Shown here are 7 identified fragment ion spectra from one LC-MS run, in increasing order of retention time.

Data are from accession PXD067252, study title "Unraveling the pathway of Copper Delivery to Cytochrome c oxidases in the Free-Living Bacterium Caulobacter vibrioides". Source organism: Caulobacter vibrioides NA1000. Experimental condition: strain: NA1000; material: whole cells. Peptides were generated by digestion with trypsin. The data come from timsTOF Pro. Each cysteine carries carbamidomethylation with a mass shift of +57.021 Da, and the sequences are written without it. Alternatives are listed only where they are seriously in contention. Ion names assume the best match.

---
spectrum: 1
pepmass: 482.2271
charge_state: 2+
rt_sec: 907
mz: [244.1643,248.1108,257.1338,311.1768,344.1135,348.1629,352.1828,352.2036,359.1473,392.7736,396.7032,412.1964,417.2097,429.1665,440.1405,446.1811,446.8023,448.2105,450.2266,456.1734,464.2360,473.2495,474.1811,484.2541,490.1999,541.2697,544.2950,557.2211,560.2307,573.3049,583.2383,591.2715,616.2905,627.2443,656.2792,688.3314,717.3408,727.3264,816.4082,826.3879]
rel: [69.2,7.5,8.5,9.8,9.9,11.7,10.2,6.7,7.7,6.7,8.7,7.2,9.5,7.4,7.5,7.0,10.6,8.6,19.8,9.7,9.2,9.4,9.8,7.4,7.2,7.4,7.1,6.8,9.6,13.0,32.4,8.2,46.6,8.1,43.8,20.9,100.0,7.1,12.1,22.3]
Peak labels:
| m/z | ion |
|---|---|
| 244.16 | y2 +PK |
| 616.29 | y6 |
| 717.34 | y7 +T |
| 816.41 | y8 +V |
| 348.16 | b3 +M(+15.99)VT |
| 541.27 | y5-H2O |
| 450.23 | precursor-CH4SO++ |
Candidate peptides: {"M(+15.99)VTGEADPK": "99%"}
Theoretical neutral mass: 962.4379 Da; Intensity explained: 42%; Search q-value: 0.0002; Species: Caulobacter vibrioides; Order not shown by the fragments: G4-D7, P8-K9

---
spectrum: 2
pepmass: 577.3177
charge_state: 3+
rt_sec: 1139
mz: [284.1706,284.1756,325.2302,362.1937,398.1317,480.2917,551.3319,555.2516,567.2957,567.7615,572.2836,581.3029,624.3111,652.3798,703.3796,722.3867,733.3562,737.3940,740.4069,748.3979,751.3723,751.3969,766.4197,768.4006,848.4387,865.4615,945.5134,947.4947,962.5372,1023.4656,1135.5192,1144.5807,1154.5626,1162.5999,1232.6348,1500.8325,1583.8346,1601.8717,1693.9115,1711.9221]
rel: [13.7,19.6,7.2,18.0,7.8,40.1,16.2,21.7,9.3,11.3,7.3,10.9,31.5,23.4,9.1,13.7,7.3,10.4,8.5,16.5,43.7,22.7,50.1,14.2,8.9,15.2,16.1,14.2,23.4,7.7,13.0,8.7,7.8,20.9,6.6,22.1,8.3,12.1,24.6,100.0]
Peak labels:
| m/z | ion |
|---|---|
| 284.17 | y2 +HK |
| 480.29 | y4 +PV |
| 551.33 | y5 +A |
| 652.38 | y6 +T |
| 766.42 | y7 +N |
| 962.54 | y9 +PV |
| 1500.83 | y14 |
| 1601.87 | y15 +T |
| 572.28 | b5 |
| 768.40 | b7 +PV |
| 865.46 | b8 +P |
| 1583.83 | b15 |
| 748.40 | y7-H2O |
| 945.51 | y9-NH3 |
| 555.25 | b5-NH3 |
| 751.37 | b7-NH3 |
| 848.44 | b8-NH3 |
| 947.49 | b9-NH3 |
| 1162.60 | b11-NH3 |
| 581.30 | b11-H2O++ |
| 1232.63 | b12-H2O |
| 740.41 | a7 |
Candidate peptides: {"QTGERPVPVNTAPVHK": "99%"}
Theoretical neutral mass: 1728.9271 Da; Intensity explained: 56%; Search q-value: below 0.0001; Species: Caulobacter vibrioides; Order not shown by the fragments: G3-R5, P6-V7, P13-V14

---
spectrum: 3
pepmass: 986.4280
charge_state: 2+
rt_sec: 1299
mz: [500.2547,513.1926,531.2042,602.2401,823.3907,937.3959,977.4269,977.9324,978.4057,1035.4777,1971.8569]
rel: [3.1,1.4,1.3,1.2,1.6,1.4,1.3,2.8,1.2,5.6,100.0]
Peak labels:
| m/z | ion |
|---|---|
| 500.25 | y4 |
| 823.39 | y6 +WH |
| 1035.48 | y8 +PD |
| 531.20 | b5 |
| 602.24 | b6 +A |
| 937.40 | b9 +TYA |
| 513.19 | b5-H2O |
| 977.43 | precursor-H2O++ |
| 977.93 | precursor-NH3++ |
| 1971.86 | precursor |
Candidate peptides: {"ASNEEATYAPDWHHSTR": "90%"}
Theoretical neutral mass: 1970.8507 Da; Intensity explained: 99%; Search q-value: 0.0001; Species: Caulobacter vibrioides; Order not shown by the fragments: A1-E5, T7-A9, P10-D11, W12-H13, H14-R17

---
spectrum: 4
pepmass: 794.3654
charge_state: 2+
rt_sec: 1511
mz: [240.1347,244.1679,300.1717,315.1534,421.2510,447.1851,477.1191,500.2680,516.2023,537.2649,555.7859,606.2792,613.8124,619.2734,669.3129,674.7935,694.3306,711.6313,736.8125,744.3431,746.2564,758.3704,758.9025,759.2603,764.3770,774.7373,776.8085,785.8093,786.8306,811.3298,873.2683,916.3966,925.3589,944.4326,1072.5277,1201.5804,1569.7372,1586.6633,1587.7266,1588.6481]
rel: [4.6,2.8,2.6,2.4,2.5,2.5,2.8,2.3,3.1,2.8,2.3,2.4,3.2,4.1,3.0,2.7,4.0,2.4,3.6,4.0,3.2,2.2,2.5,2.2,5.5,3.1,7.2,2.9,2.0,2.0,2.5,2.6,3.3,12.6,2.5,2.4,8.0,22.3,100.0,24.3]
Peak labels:
| m/z | ion |
|---|---|
| 619.27 | y5 |
| 944.43 | y8 +PLD |
| 1072.53 | y9 +K |
| 1201.58 | y10 +E |
| 694.33 | y11++ +W |
| 516.20 | b4 |
| 1587.73 | precursor |
Candidate peptides: {"EAWEKPLDEEGER": "90%"}
Theoretical neutral mass: 1586.7213 Da; Intensity explained: 47%; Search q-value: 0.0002; Species: Caulobacter vibrioides; Order not shown by the fragments: E1-A2, P6-D8, E9-R13

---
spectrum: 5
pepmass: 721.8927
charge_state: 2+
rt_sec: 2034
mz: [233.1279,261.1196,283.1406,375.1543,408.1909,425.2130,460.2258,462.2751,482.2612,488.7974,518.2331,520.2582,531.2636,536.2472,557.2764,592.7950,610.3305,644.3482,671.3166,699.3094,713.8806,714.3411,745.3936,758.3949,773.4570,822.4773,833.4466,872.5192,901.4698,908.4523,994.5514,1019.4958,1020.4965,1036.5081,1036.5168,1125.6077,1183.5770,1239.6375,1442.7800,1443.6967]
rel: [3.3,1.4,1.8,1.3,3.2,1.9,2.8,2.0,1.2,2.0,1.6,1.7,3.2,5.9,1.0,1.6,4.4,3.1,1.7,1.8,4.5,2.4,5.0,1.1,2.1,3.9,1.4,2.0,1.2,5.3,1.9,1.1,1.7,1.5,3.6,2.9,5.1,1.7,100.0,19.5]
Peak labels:
| m/z | ion |
|---|---|
| 520.26 | y5 |
| 833.45 | y8 +VLT |
| 610.33 | b6 |
| 822.48 | b8 +VL |
| 462.28 | b9++ +T |
| 994.55 | b10 +A |
| 1125.61 | b11 +M |
| 1239.64 | b12 +N |
| 1442.78 | precursor |
Candidate peptides: {"AIRPGDVLTAMNGK": "90%"}
Theoretical neutral mass: 1441.7711 Da; Intensity explained: 56%; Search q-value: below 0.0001; Species: Caulobacter vibrioides; Order not shown by the fragments: A1-D6, V7-L8, G13-K14

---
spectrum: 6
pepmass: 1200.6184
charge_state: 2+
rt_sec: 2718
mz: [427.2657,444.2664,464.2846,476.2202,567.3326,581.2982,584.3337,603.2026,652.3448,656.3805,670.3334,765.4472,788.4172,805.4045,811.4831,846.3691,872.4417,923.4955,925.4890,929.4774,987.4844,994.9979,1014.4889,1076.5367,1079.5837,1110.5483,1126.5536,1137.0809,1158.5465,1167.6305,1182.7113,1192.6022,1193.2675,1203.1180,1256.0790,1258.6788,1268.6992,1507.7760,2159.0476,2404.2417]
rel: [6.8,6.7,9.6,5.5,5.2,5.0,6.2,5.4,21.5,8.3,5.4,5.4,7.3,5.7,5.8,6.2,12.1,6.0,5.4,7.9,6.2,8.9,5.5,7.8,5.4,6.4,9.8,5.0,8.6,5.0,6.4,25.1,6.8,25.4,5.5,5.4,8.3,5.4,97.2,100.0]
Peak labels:
| m/z | ion |
|---|---|
| 464.28 | y4 |
| 652.34 | y6 +GM |
| 765.45 | y7 +L |
| 1079.58 | y10 +ISN |
| 2159.05 | y20 |
| 872.44 | b7 |
| 929.48 | b8 +G |
Candidate peptides: {"LKPEEFQGGTFSISNLGMFGIK": "90%"}
Theoretical neutral mass: 2399.2195 Da; Intensity explained: 32%; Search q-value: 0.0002; Species: Caulobacter vibrioides; Order not shown by the fragments: L1-K2, P3-Q7, G9-S12, I13-N15, G17-M18, F19-K22

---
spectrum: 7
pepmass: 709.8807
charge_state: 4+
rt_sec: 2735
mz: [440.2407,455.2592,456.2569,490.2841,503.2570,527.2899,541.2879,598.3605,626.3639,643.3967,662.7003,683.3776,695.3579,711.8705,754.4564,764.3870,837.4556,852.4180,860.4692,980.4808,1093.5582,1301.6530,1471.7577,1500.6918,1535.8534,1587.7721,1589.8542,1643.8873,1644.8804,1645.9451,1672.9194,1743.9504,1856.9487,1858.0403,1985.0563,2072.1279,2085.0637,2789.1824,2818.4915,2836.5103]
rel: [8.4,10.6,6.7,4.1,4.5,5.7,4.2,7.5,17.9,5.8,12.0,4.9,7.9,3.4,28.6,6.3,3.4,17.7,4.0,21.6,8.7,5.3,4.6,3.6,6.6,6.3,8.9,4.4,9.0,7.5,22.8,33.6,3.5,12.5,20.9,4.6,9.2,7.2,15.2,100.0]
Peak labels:
| m/z | ion |
|---|---|
| 503.26 | y4 |
| 852.42 | y7 +SYV |
| 980.48 | y8 +Q |
| 1093.56 | y9 +I |
| 1301.65 | y11 +HA |
| 1471.76 | y13 +IG |
| 456.26 | b4 |
| 527.29 | b5 +A |
| 626.36 | b6 +V |
| 754.46 | b7 +K |
| 490.28 | b10++ +PGA |
| 683.38 | b14++ |
| 1535.85 | b16 +IG |
| 1672.92 | b17 +H |
| 1743.95 | b18 +A |
| 1985.06 | b20 +IQ |
| 2072.13 | b21 +S |
| 2836.51 | precursor |
Candidate peptides: {"RGLEAVKPGATLGDIGHAIQSYVEAQR": "99%"}
Theoretical neutral mass: 2835.4991 Da; Intensity explained: 66%; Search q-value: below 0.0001; Species: Caulobacter vibrioides; Order not shown by the fragments: R1-E4, P8-A10, T11-D14, I15-G16, Y22-V23, E24-R27